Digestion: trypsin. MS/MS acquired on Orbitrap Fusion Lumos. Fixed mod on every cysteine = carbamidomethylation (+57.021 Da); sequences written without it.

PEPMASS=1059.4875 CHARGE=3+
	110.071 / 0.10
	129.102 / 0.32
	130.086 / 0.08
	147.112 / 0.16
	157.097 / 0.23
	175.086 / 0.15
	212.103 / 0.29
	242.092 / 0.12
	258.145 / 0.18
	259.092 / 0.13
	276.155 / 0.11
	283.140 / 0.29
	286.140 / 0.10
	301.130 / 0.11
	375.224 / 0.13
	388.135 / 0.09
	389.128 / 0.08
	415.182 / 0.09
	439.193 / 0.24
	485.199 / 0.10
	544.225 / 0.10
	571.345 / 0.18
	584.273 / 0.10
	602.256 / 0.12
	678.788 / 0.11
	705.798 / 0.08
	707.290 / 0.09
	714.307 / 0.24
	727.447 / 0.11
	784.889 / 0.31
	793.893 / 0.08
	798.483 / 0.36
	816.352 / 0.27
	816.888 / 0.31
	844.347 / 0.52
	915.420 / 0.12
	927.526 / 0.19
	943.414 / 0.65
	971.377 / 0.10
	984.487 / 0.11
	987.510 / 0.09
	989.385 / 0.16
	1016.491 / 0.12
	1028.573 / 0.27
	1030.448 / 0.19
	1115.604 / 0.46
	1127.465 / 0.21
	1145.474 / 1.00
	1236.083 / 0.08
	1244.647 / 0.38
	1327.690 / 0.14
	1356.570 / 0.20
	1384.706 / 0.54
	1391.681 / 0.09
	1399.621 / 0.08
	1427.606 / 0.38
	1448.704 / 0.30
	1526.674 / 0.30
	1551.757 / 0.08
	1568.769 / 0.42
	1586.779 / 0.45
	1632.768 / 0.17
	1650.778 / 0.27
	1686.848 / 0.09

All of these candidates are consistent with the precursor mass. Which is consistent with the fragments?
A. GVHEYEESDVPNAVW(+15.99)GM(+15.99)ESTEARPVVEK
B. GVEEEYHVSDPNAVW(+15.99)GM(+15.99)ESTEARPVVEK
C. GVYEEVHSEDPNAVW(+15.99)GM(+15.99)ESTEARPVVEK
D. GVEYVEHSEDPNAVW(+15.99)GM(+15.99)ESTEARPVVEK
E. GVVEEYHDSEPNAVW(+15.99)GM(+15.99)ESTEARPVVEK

B; GVEEEYHVSDPNAVW(+15.99)GM(+15.99)ESTEARPVVEK.

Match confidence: probable, 90%
Peak labels:
110.071: imm H
129.102: a2
130.086: y1-17
147.112: y1
157.097: b2
212.103: internal PN
258.145: a3
259.092: internal EE
276.155: y2
283.140: internal PNA
286.140: b3
301.130: internal YH
375.224: y3
388.135: internal EEE
415.182: b4
439.193: internal HVSD
544.225: b5
571.345: y5
678.788: b12^2+
705.798: b13-17^2+
707.290: b6
714.307: b13^2+
727.447: y6
798.483: y7
816.352: a7
816.888: y14-18^2+
844.347: b7
915.420: a8
927.526: y8
943.414: b8
984.487: y18-64^2+
1016.491: y18^2+
1028.573: y9
1030.448: b9
1115.604: y10
1127.465: b10-18
1145.474: b10
1244.647: y11
1327.690: y12-64
1356.570: b12
1384.706: y13-64
1391.681: y12
1427.606: b13
1448.704: y13
1526.674: b14
1586.779: y14-64
1632.768: y14-18
1650.778: y14